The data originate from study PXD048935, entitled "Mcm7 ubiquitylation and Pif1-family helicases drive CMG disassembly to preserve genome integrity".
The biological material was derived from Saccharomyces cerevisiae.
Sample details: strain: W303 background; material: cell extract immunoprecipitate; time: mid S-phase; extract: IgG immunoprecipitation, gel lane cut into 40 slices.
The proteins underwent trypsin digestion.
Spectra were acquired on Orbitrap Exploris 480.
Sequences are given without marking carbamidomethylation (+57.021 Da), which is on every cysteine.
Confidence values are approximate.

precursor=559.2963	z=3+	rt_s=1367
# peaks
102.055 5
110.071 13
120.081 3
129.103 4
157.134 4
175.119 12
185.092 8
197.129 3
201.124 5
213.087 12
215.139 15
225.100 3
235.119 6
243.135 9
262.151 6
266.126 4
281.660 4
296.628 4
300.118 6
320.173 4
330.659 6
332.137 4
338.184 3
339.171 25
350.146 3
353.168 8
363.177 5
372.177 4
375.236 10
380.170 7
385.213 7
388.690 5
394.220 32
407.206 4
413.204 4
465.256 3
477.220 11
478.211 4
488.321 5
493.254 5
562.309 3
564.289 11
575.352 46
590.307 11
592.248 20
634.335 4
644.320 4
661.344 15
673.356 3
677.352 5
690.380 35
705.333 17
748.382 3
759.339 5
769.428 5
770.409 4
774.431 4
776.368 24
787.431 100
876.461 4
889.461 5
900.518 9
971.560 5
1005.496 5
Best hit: DPHQNIALPDSLLSR, probability 99%
Molecular formula: C72H118N22O24
Theoretical neutral mass: 1674.8689 Da
Matched intensity: 77%
Cleavages seen: 12 of 14
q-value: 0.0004
Protein: DNA replication licensing factor MCM3 (MCM3, P24279)
Stretches of unproven order: D1-P2, Q4-N5
Ion assignments: [(110.071, "Imm-H"), (175.119, "y1"), (185.092, "a2"), (201.124, "int SL"), (213.087, "b2"), (235.119, "int PH"), (262.151, "y2"), (266.126, "int HQ"), (296.628, "b5^2"), (300.118, "int PDS"), (332.137, "b3-H2O"), (350.146, "b3"), (353.168, "b6^2"), (363.177, "int PHQ"), (375.236, "y3"), (380.170, "int HQN"), (385.213, "y7-H2O^2"), (388.690, "b7^2"), (394.220, "y7^2"), (413.204, "int LPDS"), (477.220, "int PHQN"), (488.321, "y4"), (493.254, "int HQNI"), (575.352, "y5"), (590.307, "int PHQNI"), (592.248, "b5"), (661.344, "int PHQNIA"), (673.356, "y6-NH3"), (690.380, "y6"), (705.333, "b6"), (759.339, "b7-NH3"), (769.428, "y7-H2O"), (770.409, "y7-NH3"), (776.368, "b7"), (787.431, "y7"), (889.461, "b8"), (900.518, "y8"), (971.560, "y9")]